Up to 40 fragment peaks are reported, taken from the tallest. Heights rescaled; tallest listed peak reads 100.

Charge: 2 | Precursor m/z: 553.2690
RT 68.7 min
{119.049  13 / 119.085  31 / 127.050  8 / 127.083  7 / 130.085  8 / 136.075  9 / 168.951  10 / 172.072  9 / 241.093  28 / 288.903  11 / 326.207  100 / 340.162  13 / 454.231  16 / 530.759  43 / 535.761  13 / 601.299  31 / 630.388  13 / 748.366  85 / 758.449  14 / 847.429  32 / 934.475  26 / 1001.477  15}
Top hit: NGSVFFSGYK
Confidence: confident
Other possibilities: none close
Modified residues: none
Theoretical neutral mass: 1104.5240 Da
Precursor error: -0.5 ppm
Explained intensity: 48%
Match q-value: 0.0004
Measured neutral mass: 1104.523 Da
Ion assignments:
y1-NH3: 130.085
imm(Y): 136.075
b2: 172.072
b3-H2O: 241.093
b4-H2O: 340.162
y4: 454.231
y5: 601.299
y6: 748.366
y7: 847.429
y8: 934.475

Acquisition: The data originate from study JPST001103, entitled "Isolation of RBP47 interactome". Derived from Arabidopsis thaliana. Sample details: material: leaf; extract: anti-GFP immunoprecipitate, on-bead tryptic digest. Proteins were subjected to digestion with trypsin. Instrument = LTQ Orbitrap.